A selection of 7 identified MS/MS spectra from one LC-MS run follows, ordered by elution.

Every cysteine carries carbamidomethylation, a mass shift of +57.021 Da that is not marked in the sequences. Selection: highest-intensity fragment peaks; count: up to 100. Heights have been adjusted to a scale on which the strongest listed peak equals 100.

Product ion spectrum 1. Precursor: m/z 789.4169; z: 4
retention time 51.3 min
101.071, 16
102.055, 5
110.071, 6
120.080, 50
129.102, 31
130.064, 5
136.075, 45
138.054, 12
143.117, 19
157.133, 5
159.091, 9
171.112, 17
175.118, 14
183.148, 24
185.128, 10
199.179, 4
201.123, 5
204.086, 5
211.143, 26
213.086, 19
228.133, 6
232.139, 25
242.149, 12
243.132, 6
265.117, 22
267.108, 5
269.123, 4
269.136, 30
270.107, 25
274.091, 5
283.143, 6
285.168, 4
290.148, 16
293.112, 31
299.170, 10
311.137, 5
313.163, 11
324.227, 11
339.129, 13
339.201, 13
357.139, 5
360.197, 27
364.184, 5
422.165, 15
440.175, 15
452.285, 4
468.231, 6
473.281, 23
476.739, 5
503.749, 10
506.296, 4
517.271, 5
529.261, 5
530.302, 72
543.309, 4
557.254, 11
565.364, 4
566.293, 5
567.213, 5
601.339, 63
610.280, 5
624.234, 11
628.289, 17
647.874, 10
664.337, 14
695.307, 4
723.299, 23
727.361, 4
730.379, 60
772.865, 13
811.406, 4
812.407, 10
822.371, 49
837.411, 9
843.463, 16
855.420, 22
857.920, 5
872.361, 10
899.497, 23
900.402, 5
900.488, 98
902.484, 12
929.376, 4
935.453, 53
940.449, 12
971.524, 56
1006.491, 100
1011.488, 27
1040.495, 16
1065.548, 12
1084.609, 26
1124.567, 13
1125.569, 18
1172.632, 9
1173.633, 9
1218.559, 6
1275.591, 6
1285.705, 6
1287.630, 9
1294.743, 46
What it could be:
  DGQEHGVVLAPDGSTVAVQPLLAGLEAGLQGR (confidence 0.99)
Explained intensity: 63%
Protein: Peptidoglycan recognition protein 2 (A0A3Q2HAH3)
Location: 86-117
Residues whose order the peaks leave open: D1-H5, P11-D12, S14-Q19, P20-L21
Labelled peaks:
- Imm-Q, 101.071
- Imm-E, 102.055
- Imm-H, 110.071
- VA-CO internal, 143.117
- LA-CO internal, 157.133
- VA internal, 171.112
- y1, 175.118
- PL-CO internal, 183.148
- LA internal, 185.128
- TV internal, 201.123
- PL internal, 211.143
- PD internal, 213.086
- VQ internal, 228.133
- y2, 232.139
- LQ internal, 242.149
- LE internal, 243.132
- EH internal, 267.108
- PDG internal, 270.107
- AVQ internal, 299.170
- PLL internal, 324.227
- QPL internal, 339.201
- PDGS internal, 357.139
- y3, 360.197
- QPLL internal, 452.285
- b9++, 468.231
- y4, 473.281
- b10++, 503.749
- y5, 530.302
- PDGSTV internal, 557.254
- b5, 567.213
- y6, 601.339
- b6, 624.234
- y13++, 647.874
- a7, 695.307
- b7, 723.299
- y7, 730.379
- b16-H2O++, 772.865
- b8, 822.371
- y8, 843.463
- b18-H2O++, 857.920
- y9, 900.488
- b9, 935.453
- y10, 971.524
- b10, 1006.491
- y11, 1084.609
- b12, 1218.559
- b13, 1275.591
- y27-H2O++, 1285.705
- y13, 1294.743

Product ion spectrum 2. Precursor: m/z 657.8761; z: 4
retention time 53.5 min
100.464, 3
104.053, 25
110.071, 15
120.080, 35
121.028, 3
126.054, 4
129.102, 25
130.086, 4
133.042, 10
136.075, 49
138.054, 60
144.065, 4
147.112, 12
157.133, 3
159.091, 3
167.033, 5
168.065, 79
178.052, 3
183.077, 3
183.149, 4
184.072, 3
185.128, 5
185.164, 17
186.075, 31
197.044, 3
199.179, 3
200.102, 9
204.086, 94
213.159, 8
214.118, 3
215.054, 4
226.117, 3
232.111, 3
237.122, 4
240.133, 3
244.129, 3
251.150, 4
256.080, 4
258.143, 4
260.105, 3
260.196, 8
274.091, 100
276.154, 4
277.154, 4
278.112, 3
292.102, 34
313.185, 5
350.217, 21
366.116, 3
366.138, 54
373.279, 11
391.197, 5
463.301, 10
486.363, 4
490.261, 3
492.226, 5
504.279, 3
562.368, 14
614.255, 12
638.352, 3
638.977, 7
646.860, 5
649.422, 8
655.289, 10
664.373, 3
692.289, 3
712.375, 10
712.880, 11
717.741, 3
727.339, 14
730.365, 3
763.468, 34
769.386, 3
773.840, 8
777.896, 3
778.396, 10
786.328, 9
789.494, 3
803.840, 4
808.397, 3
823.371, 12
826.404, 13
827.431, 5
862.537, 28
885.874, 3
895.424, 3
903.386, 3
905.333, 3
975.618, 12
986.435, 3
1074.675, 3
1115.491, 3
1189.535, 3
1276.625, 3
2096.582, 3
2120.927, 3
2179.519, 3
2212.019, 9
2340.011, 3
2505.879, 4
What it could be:
  IVHLVGGLCKNTMMVLVNYILLK (confidence 0.99)
Explained intensity: 32%
Protein: Serpin family A member 3 (SERPINA3, F6ZLR1)
Location: 242-264
Residues whose order the peaks leave open: I1-V2, G6-L8, C9-T12
Labelled peaks:
- Imm-M, 104.053
- Imm-H, 110.071
- y1-H2O, 129.102
- y1-NH3, 130.086
- Imm-C(cam), 133.042
- Imm-Y, 136.075
- y1, 147.112
- a2, 185.164
- b2, 213.159
- VGG internal, 214.118
- y2, 260.196
- b3, 350.217
- y3, 373.279
- NYI internal, 391.197
- b4, 463.301
- y4, 486.363
- LVNY internal, 490.261
- NYIL internal, 504.279
- b5, 562.368
- b12++, 646.860
- y5, 649.422
- b13++, 712.375
- b13++ M+1, 712.880
- y6, 763.468
- b14-NH3++, 769.386
- b14++, 777.896
- b8, 789.494
- b15++, 827.431
- y7, 862.537
- y8, 975.618

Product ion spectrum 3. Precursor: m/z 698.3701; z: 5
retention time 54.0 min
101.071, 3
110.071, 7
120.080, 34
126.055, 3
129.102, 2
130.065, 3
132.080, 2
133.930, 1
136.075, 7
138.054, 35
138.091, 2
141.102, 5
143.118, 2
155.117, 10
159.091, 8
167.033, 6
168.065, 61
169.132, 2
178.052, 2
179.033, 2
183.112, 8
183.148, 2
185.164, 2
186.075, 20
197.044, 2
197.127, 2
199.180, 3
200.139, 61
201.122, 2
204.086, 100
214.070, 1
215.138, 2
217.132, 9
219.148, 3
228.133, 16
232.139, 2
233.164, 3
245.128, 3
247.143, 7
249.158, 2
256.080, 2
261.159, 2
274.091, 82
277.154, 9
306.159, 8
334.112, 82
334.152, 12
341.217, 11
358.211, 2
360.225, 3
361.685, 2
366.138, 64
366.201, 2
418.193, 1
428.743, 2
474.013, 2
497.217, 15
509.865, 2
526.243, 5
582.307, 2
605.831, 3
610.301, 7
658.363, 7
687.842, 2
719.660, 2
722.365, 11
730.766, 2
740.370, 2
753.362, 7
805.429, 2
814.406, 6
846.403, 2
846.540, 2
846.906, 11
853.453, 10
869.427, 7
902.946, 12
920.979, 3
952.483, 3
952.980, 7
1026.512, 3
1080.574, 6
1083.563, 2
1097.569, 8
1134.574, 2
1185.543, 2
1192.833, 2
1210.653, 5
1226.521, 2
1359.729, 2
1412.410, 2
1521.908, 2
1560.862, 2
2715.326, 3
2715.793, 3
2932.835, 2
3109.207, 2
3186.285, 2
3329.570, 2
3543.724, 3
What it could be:
  NLLIFHVDQPFLFVLWDQQHKFPVFM[+15.9949]GR (confidence 0.90)
Explained intensity: 24%
Protein: Serpin family G member 1 (SERPING1, F7CZW9)
Location: 535-562
Residues whose order the peaks leave open: N1-L2, I4-Q9, P10-F13, D17-Q19, H20-K21, P23-V24, F25-M26, G27-R28
Labelled peaks:
- Imm-Q, 101.071
- Imm-H, 110.071
- Imm-F, 120.080
- Imm-W, 159.091
- a2, 200.139
- b2, 228.133
- y2, 232.139
- b3, 341.217
- PFL internal, 358.211
- LFV internal, 360.225
- y6++, 361.685
- y4, 526.243
- y6-CH4SO, 658.363
- y6, 722.365
- y12++, 753.362
- y7-CH4SO, 805.429
- y13-CH4SO++, 814.406
- y13++, 846.403
- y7, 869.427
- y14++, 902.946
- y15++, 952.483
- b9, 1080.574
- y9, 1134.574

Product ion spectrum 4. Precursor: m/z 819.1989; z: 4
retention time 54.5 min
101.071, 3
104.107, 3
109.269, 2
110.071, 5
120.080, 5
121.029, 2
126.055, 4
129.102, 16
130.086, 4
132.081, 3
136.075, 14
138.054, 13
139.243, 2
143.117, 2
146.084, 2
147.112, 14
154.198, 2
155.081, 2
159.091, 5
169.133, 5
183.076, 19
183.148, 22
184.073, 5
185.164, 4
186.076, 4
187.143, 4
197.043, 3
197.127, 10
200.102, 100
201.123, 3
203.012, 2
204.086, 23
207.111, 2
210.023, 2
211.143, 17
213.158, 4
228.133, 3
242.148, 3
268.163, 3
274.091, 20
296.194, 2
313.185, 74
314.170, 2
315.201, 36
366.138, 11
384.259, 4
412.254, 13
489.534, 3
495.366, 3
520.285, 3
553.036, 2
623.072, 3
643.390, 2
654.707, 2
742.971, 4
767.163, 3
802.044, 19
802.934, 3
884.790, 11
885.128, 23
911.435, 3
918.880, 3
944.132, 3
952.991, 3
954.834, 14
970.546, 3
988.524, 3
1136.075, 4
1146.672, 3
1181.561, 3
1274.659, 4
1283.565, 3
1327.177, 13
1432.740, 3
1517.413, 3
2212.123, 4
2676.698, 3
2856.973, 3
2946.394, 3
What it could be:
  AQLVPLPVSVHVEFAVAATDCVAKEVIDPAK (confidence 0.90)
Explained intensity: 63%
Protein: Alpha-2-HS-glycoprotein (AHSG, A0A5F5Q0V8)
Location: 187-217
Residues whose order the peaks leave open: A1-Q2, P5-L6, P7-E13, F14-V22, A23-D28, P29-A30
Labelled peaks:
- Imm-Q, 101.071
- Imm-H, 110.071
- Imm-F, 120.080
- y1-H2O, 129.102
- y1-NH3, 130.086
- y1, 147.112
- VP-CO internal, 169.133
- b2-NH3, 183.076
- PL-CO internal, 183.148
- LV-CO internal, 185.164
- VP internal, 197.127
- b2, 200.102
- y2-NH3, 201.123
- PL internal, 211.143
- LV internal, 213.158
- QL internal, 242.148
- b3, 313.185
- y3, 315.201
- a4, 384.259
- b4, 412.254
- PVSVH internal, 520.285
- y25+++, 884.790
- y25+++ M+1, 885.128
- y18++, 952.991
- y27+++, 954.834
- y9, 970.546

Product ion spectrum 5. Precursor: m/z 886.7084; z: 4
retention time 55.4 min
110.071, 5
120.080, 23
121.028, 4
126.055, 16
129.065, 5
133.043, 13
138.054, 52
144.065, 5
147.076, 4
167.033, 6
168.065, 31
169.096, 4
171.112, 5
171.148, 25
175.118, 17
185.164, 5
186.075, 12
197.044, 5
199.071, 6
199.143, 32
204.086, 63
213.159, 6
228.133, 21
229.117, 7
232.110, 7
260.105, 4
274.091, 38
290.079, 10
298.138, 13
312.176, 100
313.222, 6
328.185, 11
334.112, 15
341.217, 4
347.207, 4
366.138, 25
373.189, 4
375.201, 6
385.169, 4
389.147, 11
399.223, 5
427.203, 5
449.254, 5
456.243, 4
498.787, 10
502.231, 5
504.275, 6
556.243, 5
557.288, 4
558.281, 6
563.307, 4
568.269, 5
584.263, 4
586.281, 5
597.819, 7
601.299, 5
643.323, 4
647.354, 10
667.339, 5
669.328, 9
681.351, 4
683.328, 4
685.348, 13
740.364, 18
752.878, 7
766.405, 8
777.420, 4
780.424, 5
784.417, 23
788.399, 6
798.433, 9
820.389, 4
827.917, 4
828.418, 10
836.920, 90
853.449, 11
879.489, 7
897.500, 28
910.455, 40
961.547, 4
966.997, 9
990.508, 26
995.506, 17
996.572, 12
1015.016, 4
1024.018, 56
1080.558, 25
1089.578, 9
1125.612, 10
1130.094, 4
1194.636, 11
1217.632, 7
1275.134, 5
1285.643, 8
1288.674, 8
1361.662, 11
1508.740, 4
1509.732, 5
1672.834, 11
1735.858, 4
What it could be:
  VVEAGTQVLVECVLGGLFPASEAQVHLALEDHR (confidence 0.99)
Explained intensity: 65%
Residues whose order the peaks leave open: S21-E22
Labelled peaks:
- Imm-H, 110.071
- Imm-F, 120.080
- AG internal, 129.065
- Imm-C(cam), 133.043
- PA internal, 169.096
- LG internal, 171.112
- a2, 171.148
- y1, 175.118
- VL-CO internal, 185.164
- b2, 199.143
- VL internal, 213.159
- QV internal, 228.133
- VE internal, 229.117
- CV-CO internal, 232.110
- CV internal, 260.105
- EC internal, 290.079
- y2, 312.176
- b3, 328.185
- QVL internal, 341.217
- CVL internal, 373.189
- GGLF internal, 375.201
- PASE internal, 385.169
- VEC internal, 389.147
- b4, 399.223
- y3, 427.203
- b5, 456.243
- LVEC internal, 502.231
- y4, 556.243
- b6, 557.288
- y15+++, 558.281
- PASEAQ internal, 584.263
- b7-H2O, 667.339
- y5, 669.328
- b7, 685.348
- y6, 740.364
- y13++, 752.878
- b8-H2O, 766.405
- b8, 784.417
- y14++, 788.399
- y15-H2O++, 827.917
- y15++, 836.920
- y7, 853.449
- b9-H2O, 879.489
- b9, 897.500
- y16++, 910.455
- y17++, 966.997
- y8, 990.508
- y18++, 995.506
- b10, 996.572
- y19-H2O++, 1015.016
- y19++, 1024.018
- y20++, 1080.558
- y9, 1089.578
- b11, 1125.612
- y21++, 1130.094
- y10, 1217.632
- b12, 1285.643
- y11, 1288.674
- y15, 1672.834

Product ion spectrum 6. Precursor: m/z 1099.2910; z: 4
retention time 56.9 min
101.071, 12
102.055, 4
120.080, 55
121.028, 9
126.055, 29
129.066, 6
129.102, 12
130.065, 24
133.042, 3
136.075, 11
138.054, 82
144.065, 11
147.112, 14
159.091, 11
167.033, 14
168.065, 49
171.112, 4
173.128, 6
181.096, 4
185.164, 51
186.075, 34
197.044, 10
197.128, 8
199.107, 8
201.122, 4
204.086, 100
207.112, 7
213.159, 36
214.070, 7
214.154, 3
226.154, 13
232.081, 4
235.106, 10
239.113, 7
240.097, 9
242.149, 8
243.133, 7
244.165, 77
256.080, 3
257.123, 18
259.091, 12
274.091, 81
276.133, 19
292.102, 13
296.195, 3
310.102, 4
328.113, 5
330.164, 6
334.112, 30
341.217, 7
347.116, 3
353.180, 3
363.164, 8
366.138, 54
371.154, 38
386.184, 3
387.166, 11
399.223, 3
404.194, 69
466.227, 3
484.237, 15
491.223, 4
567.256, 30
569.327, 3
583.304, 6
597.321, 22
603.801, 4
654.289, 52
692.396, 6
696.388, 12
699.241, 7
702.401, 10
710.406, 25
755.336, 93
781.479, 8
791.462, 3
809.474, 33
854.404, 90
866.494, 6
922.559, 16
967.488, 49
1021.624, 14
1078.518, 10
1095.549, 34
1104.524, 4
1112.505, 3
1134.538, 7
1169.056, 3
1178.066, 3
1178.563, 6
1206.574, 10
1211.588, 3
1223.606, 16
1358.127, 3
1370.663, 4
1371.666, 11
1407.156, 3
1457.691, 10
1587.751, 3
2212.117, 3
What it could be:
  VLPTGDLLLVGSQQELGHFQCWSLEESFQQLVTSYCPK (confidence 0.90)
Explained intensity: 60%
Protein: Semaphorin-4B (SEMA4B, F6UP61)
Location: 626-663
Residues whose order the peaks leave open: V1-L2, P3-D6, G11-E26
Labelled peaks:
- Imm-Q, 101.071
- Imm-E, 102.055
- Imm-F, 120.080
- y1-H2O, 129.102
- Imm-C(cam), 133.042
- Imm-Y, 136.075
- y1, 147.112
- Imm-W, 159.091
- LG internal, 171.112
- SL-CO internal, 173.128
- PT-H2O internal, 181.096
- a2, 185.164
- PT internal, 199.107
- SL internal, 201.122
- SF-CO internal, 207.112
- b2, 213.159
- QL-CO internal, 214.154
- y2-H2O, 226.154
- SF internal, 235.106
- QL internal, 242.149
- EL internal, 243.133
- y2, 244.165
- QQ internal, 257.123
- EE internal, 259.091
- FQ internal, 276.133
- SLE internal, 330.164
- QLV internal, 341.217
- CW internal, 347.116
- SFQ internal, 363.164
- PTGD internal, 371.154
- y3-H2O, 386.184
- y3-NH3, 387.166
- GDLL internal, 399.223
- y3, 404.194
- PTGDL internal, 484.237
- SFQQ internal, 491.223
- y4, 567.256
- b6, 583.304
- PTGDLL internal, 597.321
- y5, 654.289
- b7, 696.388
- y6, 755.336
- a8, 781.479
- b8-H2O, 791.462
- b8, 809.474
- y7, 854.404
- b9, 922.559
- y8, 967.488
- b10, 1021.624
- y9-NH3, 1078.518
- y9, 1095.549
- y10-NH3, 1206.574
- y10, 1223.606
- y11, 1370.663
- y12, 1457.691

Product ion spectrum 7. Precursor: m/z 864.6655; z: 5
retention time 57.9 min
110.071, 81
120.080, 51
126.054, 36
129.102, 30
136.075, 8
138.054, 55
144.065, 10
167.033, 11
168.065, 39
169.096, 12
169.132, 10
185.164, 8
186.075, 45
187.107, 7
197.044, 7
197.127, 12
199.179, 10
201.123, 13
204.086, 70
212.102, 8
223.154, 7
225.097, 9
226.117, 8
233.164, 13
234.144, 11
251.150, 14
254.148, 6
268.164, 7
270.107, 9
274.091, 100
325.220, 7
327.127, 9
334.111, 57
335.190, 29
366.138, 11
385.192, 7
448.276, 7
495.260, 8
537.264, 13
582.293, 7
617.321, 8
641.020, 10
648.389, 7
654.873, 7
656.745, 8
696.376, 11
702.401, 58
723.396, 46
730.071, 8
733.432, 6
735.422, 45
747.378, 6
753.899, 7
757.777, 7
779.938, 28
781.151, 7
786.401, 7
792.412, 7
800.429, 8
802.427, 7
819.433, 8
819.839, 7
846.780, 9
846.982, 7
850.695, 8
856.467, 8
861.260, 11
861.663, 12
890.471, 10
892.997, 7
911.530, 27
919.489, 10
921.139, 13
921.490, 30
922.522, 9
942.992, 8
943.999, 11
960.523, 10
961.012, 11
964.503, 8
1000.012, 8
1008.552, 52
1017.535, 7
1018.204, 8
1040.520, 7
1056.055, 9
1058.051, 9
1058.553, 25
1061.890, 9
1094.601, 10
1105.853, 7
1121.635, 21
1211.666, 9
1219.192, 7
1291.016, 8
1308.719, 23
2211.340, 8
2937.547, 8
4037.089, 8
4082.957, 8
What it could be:
  LLSHCLLSTLAVHLPNDFTPAVHASLDKFLSSVSTVLTSK (confidence 0.90)
Explained intensity: 34%
Residues whose order the peaks leave open: S3-V12, P15-D17, F18-V22, H23-A24, S25-F29, S31-V33, T35-V36, S39-K40
Labelled peaks:
- Imm-H, 110.071
- Imm-F, 120.080
- y1-H2O, 129.102
- a2, 199.179
- y2, 234.144
- PAV internal, 268.164
- PND internal, 327.127
- y3, 335.190
- y4, 448.276
- y6, 648.389
- b12++, 654.873
- b13++, 723.396
- y7, 735.422
- b14++, 779.938
- y38^5, 819.433
- y16++, 856.467
- precursor-NH3^5, 861.260
- y26+++, 921.139
- b17++, 942.992
- y18++, 960.523
- y10, 1008.552
- b19-H2O++, 1058.051
- b19-NH3++, 1058.553
- y11, 1121.635
- b12, 1308.719

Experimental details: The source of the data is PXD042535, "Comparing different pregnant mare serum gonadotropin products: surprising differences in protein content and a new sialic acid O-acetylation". The specimen is from Equus caballus. 50 µg of each product digested by modified FASP (3K MWCO filter, DTT reduction, iodoacetamide alkylation) with trypsin or GluC for 16 h, C18 ZipTip desalting; LC-MS/MS on Q Exactive. The protease here was trypsin. Tandem mass spectra were obtained on Q Exactive.